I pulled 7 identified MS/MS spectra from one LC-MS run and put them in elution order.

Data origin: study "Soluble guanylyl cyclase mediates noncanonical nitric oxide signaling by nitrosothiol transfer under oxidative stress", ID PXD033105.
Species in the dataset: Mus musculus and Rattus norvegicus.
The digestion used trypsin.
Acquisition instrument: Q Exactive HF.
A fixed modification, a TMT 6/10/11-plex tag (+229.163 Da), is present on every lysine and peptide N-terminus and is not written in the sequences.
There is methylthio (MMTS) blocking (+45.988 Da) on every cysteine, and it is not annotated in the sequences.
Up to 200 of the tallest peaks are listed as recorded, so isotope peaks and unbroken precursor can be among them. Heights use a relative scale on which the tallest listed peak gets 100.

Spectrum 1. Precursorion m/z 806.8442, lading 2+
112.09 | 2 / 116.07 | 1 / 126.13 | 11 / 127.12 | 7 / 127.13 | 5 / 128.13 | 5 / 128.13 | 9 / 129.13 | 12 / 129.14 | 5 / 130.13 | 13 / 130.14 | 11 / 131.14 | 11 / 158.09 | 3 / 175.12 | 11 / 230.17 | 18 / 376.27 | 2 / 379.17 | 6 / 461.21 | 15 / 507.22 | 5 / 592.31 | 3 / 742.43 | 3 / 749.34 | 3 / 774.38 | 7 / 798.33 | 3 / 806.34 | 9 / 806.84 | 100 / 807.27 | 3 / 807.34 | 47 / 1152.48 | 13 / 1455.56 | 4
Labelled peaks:
| m/z | ion |
|---|---|
| 175.12 | y1 +R |
| 461.21 | y4 +GND |
| 379.17 | b1 +C |
| 507.22 | b2 +Q |
| 749.34 | b4 +LE |
| 1152.48 | b8 |
| 158.09 | y1-NH3 |
| 592.31 | a3 |
| 798.33 | parent-NH3(2+) |
| 806.84 | parent(2+) |
| 112.09 | immonium R-NH3 |
| 230.17 | tag ion |
| 126.13 | reporter ion |
| 127.12 | reporter ion |
| 127.13 | reporter ion |
| 128.13 | reporter ion |
| 128.13 | reporter ion |
| 129.13 | reporter ion |
| 129.14 | reporter ion |
| 130.13 | reporter ion |
| 130.14 | reporter ion |
| 131.14 | reporter ion |
| 807.34 | parent(2+)+i |
Sequence: CQLESNSDGNDR (confidence 90%)

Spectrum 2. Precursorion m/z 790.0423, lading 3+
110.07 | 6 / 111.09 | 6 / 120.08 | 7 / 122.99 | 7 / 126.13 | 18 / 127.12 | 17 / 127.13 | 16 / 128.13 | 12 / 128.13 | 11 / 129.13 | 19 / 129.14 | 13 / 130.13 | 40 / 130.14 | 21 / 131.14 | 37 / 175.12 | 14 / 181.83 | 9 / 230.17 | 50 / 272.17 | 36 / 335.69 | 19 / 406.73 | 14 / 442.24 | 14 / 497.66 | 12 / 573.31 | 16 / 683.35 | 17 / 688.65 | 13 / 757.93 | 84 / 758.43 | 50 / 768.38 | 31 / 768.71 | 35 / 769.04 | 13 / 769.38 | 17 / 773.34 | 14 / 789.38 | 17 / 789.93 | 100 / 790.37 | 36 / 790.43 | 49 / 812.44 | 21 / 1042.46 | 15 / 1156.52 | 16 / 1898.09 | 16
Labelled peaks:
| m/z | ion |
|---|---|
| 175.12 | y1 +R |
| 272.17 | y2 +P |
| 683.35 | y7 |
| 1156.52 | y12 |
| 573.31 | b5 |
| 812.44 | b8 +PAA |
| 230.17 | tag ion |
| 126.13 | reporter ion |
| 127.12 | reporter ion |
| 127.13 | reporter ion |
| 128.13 | reporter ion |
| 128.13 | reporter ion |
| 129.13 | reporter ion |
| 129.14 | reporter ion |
| 130.13 | reporter ion |
| 130.14 | reporter ion |
| 131.14 | reporter ion |
Sequence: GAASGPAAAEEAGSEEAGPAGEPR (confidence 90%)
Organism: Rattus norvegicus

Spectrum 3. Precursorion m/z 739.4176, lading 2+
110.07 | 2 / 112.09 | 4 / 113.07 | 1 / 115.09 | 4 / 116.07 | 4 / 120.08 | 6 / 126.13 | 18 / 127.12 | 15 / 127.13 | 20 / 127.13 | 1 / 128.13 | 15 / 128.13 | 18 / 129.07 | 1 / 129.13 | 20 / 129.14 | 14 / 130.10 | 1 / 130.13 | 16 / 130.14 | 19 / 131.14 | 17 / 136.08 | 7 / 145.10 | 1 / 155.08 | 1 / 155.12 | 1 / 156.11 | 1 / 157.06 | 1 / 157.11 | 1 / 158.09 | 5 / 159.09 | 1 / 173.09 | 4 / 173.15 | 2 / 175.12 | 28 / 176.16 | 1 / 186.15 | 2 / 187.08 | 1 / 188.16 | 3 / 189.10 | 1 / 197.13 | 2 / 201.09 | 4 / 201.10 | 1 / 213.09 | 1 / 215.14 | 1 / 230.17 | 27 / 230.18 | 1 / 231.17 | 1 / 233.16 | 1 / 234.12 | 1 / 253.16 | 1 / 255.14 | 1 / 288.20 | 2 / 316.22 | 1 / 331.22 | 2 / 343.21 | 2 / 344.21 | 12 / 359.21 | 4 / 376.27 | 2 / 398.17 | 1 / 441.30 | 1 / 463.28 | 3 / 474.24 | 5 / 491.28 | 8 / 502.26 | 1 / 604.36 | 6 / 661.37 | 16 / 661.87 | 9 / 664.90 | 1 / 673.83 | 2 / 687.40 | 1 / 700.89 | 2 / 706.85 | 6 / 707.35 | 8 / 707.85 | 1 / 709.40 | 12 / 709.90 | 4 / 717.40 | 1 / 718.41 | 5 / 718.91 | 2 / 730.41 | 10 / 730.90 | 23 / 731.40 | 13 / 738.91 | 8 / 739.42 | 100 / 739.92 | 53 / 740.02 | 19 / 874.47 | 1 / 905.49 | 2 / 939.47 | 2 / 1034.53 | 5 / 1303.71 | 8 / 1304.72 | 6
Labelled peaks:
| m/z | ion |
|---|---|
| 175.12 | y1 +R |
| 331.22 | y2 +R |
| 874.47 | y7 |
| 344.21 | b1 +N |
| 491.28 | b2 +F |
| 604.36 | b3 +I |
| 905.49 | b6 +TAE |
| 1034.53 | b7 +E |
| 1303.71 | b9 +LR |
| 157.11 | y1-H2O |
| 158.09 | y1-NH3 |
| 687.40 | b4-H2O |
| 316.22 | a1 |
| 463.28 | a2 |
| 730.41 | parent-H2O(2+) |
| 730.90 | parent-NH3(2+) |
| 739.42 | parent(2+) |
| 145.10 | int(TA-CO) |
| 155.08 | int(TA-H2O) |
| 173.09 | int(TA) |
| 197.13 | int(IT-H2O) |
| 201.09 | int(AE) |
| 215.14 | int(IT) |
| 112.09 | immonium R-NH3 |
| 120.08 | immonium F |
| 230.17 | tag ion |
| 126.13 | reporter ion |
| 127.12 | reporter ion |
| 127.13 | reporter ion |
| 127.13 | reporter ion |
| 128.13 | reporter ion |
| 128.13 | reporter ion |
| 129.13 | reporter ion |
| 129.14 | reporter ion |
| 130.13 | reporter ion |
| 130.14 | reporter ion |
| 131.14 | reporter ion |
| 231.17 | tag ion+i |
| 731.40 | parent-NH3(2+)+i |
| 739.92 | parent(2+)+i |
| 1304.72 | b9+i |
Sequence: NFITAEELRR (confidence 99%)

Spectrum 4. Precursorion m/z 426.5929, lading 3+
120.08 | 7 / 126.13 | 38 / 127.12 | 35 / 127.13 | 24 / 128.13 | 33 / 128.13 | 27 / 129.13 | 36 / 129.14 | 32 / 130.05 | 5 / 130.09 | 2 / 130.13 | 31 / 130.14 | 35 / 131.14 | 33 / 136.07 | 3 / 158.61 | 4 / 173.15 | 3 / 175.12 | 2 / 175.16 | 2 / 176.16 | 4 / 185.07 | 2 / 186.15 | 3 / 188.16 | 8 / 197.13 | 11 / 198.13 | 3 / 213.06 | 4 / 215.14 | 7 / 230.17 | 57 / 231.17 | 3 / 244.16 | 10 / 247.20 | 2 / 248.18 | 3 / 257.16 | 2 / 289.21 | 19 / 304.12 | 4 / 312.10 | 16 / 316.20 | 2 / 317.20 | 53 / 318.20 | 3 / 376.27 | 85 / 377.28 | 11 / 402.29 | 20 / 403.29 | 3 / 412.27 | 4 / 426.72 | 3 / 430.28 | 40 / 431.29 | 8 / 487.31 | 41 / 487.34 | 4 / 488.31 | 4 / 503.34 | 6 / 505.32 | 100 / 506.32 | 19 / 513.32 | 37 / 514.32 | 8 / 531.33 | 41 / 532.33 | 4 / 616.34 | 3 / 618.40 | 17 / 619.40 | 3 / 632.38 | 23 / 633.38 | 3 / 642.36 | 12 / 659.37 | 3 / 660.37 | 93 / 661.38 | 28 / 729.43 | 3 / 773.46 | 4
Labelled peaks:
| m/z | ion |
|---|---|
| 376.27 | y1 +K |
| 505.32 | y2 +E |
| 618.40 | y3 +I |
| 317.20 | b1 +S |
| 430.28 | b2 +L |
| 531.33 | b3 +T |
| 660.37 | b4 +E |
| 773.46 | b5 +I |
| 487.31 | y2-H2O |
| 244.16 | y2-H2O(2+) |
| 729.43 | y4-H2O |
| 412.27 | b2-H2O |
| 513.32 | b3-H2O |
| 642.36 | b4-H2O |
| 289.21 | a1 |
| 402.29 | a2 |
| 503.34 | a3 |
| 632.38 | a4 |
| 197.13 | int(LT-H2O) |
| 215.14 | int(LT) |
| 230.17 | tag ion |
| 126.13 | reporter ion |
| 127.12 | reporter ion |
| 127.13 | reporter ion |
| 128.13 | reporter ion |
| 128.13 | reporter ion |
| 129.13 | reporter ion |
| 129.14 | reporter ion |
| 130.13 | reporter ion |
| 130.14 | reporter ion |
| 131.14 | reporter ion |
| 198.13 | int(LT-H2O)+i |
| 231.17 | tag ion+i |
| 318.20 | b1+i |
| 377.28 | y1+i |
| 403.29 | a2+i |
| 431.29 | b2+i |
| 488.31 | y2-H2O+i |
| 506.32 | y2+i |
| 514.32 | b3-H2O+i |
| 532.33 | b3+i |
| 619.40 | y3+i |
| 633.38 | a4+i |
| 661.38 | b4+i |
Sequence: SLTEIEK (confidence 99%)

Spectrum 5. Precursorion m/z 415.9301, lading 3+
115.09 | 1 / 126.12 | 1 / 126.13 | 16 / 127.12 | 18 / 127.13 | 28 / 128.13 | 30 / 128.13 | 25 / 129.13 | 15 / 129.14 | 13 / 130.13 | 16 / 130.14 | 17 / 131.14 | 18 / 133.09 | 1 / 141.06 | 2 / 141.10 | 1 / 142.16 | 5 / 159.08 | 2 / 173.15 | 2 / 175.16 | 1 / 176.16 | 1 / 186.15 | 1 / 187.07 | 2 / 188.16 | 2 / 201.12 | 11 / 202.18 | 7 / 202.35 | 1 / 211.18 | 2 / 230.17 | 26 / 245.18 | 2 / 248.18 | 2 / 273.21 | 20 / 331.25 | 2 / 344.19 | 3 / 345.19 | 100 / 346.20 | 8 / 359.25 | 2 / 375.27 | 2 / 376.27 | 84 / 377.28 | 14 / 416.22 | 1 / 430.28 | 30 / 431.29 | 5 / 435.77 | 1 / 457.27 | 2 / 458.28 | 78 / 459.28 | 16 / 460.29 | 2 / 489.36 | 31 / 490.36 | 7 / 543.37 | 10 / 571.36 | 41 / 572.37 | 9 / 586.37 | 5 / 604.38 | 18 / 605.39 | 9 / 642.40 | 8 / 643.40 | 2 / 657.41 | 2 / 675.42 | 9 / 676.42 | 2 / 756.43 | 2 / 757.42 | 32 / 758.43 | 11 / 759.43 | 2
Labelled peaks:
| m/z | ion |
|---|---|
| 376.27 | y1 +K |
| 489.36 | y2 +L |
| 245.18 | y2(2+) |
| 604.38 | y3 +D |
| 675.42 | y4 +A |
| 345.19 | b1 +D |
| 458.28 | b2 +L |
| 571.36 | b3 +I |
| 642.40 | b4 +A |
| 757.42 | b5 +D |
| 359.25 | y1-NH3 |
| 586.37 | y3-H2O |
| 657.41 | y4-H2O |
| 430.28 | a2 |
| 543.37 | a3 |
| 159.08 | int(AD-CO) |
| 187.07 | int(AD) |
| 230.17 | tag ion |
| 126.12 | reporter ion |
| 126.13 | reporter ion |
| 127.12 | reporter ion |
| 127.13 | reporter ion |
| 128.13 | reporter ion |
| 128.13 | reporter ion |
| 129.13 | reporter ion |
| 129.14 | reporter ion |
| 130.13 | reporter ion |
| 130.14 | reporter ion |
| 131.14 | reporter ion |
| 346.20 | b1+i |
| 377.28 | y1+i |
| 431.29 | a2+i |
| 459.28 | b2+i |
| 460.29 | b2+2i |
| 490.36 | y2+i |
| 572.37 | b3+i |
| 605.39 | y3+i |
| 643.40 | b4+i |
| 676.42 | y4+i |
| 758.43 | b5+i |
| 759.43 | b5+2i |
Sequence: DLIADLK (confidence 99%)

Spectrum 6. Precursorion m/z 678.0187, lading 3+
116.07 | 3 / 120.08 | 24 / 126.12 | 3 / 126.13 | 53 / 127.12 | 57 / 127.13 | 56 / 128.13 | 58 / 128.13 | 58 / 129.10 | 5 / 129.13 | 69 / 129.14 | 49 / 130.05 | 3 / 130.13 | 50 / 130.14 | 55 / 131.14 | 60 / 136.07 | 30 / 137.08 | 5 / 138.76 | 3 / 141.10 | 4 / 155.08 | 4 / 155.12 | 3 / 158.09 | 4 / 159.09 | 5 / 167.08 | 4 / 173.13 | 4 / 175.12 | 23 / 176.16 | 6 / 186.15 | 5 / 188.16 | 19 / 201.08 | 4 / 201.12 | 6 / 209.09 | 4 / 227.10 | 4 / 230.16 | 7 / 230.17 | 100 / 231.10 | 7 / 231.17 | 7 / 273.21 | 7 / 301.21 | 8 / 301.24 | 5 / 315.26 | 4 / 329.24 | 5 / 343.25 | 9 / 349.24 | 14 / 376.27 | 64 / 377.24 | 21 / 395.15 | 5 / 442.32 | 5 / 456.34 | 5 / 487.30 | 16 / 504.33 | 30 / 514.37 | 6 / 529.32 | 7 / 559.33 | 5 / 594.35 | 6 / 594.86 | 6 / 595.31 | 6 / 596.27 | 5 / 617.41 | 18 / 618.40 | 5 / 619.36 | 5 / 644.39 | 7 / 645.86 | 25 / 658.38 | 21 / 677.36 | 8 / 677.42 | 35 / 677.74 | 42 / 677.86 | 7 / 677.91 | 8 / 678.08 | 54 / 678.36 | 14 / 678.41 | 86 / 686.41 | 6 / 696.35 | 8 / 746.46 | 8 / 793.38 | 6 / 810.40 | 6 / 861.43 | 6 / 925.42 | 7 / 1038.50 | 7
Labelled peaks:
| m/z | ion |
|---|---|
| 376.27 | y1 +K |
| 504.33 | y2 +Q |
| 617.41 | y3 +L |
| 746.46 | y4 +E |
| 377.24 | b1 +F |
| 595.31 | b3 +M(+15.99)A |
| 696.35 | b4 +T |
| 810.40 | b5 +N |
| 925.42 | b6 +D |
| 1038.50 | b7 +L |
| 487.30 | y2-NH3 |
| 861.43 | b6-CH4SO |
| 349.24 | a1 |
| 120.08 | immonium F |
| 230.17 | tag ion |
| 126.12 | reporter ion |
| 126.13 | reporter ion |
| 127.12 | reporter ion |
| 127.13 | reporter ion |
| 128.13 | reporter ion |
| 128.13 | reporter ion |
| 129.13 | reporter ion |
| 129.14 | reporter ion |
| 130.13 | reporter ion |
| 130.14 | reporter ion |
| 131.14 | reporter ion |
| 231.17 | tag ion+i |
Sequence: FM(+15.99)ATNDLM(+15.99)TELQK (confidence 99%)

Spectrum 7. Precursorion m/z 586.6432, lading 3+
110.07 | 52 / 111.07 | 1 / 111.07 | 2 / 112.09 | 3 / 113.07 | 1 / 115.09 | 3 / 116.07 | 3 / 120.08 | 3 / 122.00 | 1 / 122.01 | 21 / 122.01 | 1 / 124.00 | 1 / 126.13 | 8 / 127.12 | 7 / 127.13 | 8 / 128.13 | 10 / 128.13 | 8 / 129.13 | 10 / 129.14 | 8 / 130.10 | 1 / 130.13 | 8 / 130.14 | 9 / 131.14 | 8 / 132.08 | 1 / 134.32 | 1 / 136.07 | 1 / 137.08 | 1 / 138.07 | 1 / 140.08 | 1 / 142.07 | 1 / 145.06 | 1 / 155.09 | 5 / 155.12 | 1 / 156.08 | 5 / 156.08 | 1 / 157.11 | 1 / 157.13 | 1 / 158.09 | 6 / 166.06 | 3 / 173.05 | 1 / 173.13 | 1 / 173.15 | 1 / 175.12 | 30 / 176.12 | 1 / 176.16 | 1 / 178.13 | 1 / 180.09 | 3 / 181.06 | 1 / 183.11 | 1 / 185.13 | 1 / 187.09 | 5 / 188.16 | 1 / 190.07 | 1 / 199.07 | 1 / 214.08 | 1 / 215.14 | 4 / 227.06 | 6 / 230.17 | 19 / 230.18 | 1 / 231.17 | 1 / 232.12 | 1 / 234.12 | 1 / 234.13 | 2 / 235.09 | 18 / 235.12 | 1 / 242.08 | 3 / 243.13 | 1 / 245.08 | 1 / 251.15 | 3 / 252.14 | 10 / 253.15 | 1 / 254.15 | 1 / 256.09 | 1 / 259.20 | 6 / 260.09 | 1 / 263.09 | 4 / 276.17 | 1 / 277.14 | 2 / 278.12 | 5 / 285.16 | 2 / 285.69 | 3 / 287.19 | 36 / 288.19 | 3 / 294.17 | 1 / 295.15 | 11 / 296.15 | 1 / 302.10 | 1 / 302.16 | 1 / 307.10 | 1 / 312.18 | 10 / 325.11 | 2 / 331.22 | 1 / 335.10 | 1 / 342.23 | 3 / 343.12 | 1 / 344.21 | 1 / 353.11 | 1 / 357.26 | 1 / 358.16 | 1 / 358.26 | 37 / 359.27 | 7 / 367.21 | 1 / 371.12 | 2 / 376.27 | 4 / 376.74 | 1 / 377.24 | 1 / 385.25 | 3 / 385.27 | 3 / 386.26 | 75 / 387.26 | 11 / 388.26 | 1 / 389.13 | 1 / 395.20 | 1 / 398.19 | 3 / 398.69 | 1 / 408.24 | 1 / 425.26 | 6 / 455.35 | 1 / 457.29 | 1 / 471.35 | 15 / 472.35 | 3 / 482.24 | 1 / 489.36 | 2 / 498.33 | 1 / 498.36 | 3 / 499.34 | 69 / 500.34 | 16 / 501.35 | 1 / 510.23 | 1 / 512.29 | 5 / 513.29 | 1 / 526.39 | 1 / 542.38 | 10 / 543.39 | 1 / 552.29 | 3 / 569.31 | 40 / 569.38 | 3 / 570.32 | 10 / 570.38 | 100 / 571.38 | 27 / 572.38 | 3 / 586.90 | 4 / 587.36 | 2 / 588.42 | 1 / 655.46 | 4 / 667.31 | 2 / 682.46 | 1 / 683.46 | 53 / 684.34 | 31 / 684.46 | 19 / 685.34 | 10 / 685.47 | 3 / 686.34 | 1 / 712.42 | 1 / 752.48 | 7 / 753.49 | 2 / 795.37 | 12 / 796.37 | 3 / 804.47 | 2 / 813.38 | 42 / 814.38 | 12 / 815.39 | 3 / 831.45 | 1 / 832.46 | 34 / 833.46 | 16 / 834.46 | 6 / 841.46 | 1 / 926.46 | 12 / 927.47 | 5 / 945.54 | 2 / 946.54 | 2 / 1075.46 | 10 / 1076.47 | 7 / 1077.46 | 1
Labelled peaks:
| m/z | ion |
|---|---|
| 175.12 | y1 +R |
| 312.18 | y2 +H |
| 425.26 | y3 +I |
| 512.29 | y4 +S |
| 569.31 | y5 +G |
| 285.16 | y5(2+) |
| 684.34 | y6 +D |
| 813.38 | y7 +E |
| 926.46 | y8 +I |
| 1075.46 | y9 +C |
| 287.19 | b1 +G |
| 386.26 | b2 +V |
| 499.34 | b3 +I |
| 570.38 | b4 +A |
| 683.46 | b5 +L |
| 832.46 | b6 +C |
| 945.54 | b7 +I |
| 157.11 | y1-H2O |
| 158.09 | y1-NH3 |
| 294.17 | y2-H2O |
| 295.15 | y2-NH3 |
| 408.24 | y3-NH3 |
| 552.29 | y5-NH3 |
| 667.31 | y6-NH3 |
| 795.37 | y7-H2O |
| 398.19 | y7-H2O(2+) |
| 259.20 | a1 |
| 358.26 | a2 |
| 471.35 | a3 |
| 542.38 | a4 |
| 655.46 | a5 |
| 804.47 | a6 |
| 145.06 | int(GS) |
| 157.13 | int(IA-CO) |
| 173.05 | int(DG) |
| 185.13 | int(IA) |
| 215.14 | int(IE-CO) |
| 227.06 | int(ED-H2O) |
| 235.09 | int(LC-CO) |
| 242.08 | int(DGS-H2O) |
| 243.13 | int(IE) |
| 245.08 | int(ED) |
| 251.15 | int(IH) |
| 260.09 | int(DGS) |
| 263.09 | int(LC) |
| 302.10 | int(EDG) |
| 358.16 | int(IED) |
| 389.13 | int(EDGS) |
| 395.20 | int(GSIH) |
| 110.07 | immonium H |
| 112.09 | immonium R-NH3 |
| 230.17 | tag ion |
| 126.13 | reporter ion |
| 127.12 | reporter ion |
| 127.13 | reporter ion |
| 128.13 | reporter ion |
| 128.13 | reporter ion |
| 129.13 | reporter ion |
| 129.14 | reporter ion |
| 130.13 | reporter ion |
| 130.14 | reporter ion |
| 131.14 | reporter ion |
| 111.07 | immonium H+i |
| 176.12 | y1+i |
| 231.17 | tag ion+i |
| 288.19 | b1+i |
| 296.15 | y2-NH3+i |
| 359.27 | a2+i |
| 387.26 | b2+i |
| 388.26 | b2+2i |
| 398.69 | y7-H2O(2+)+i |
| 472.35 | a3+i |
| 500.34 | b3+i |
| 501.35 | b3+2i |
| 513.29 | y4+i |
| 543.39 | a4+i |
| 570.32 | y5+i |
| 571.38 | b4+i |
| 572.38 | b4+2i |
| 684.46 | b5+i |
| 685.34 | y6+i |
| 685.47 | b5+2i |
| 686.34 | y6+2i |
| 796.37 | y7-H2O+i |
| 814.38 | y7+i |
| 815.39 | y7+2i |
| 833.46 | b6+i |
| 834.46 | b6+2i |
| 927.47 | y8+i |
| 946.54 | b7+i |
| 1076.47 | y9+i |
| 1077.46 | y9+2i |
Sequence: GVIALCIEDGSIHR (confidence 99%)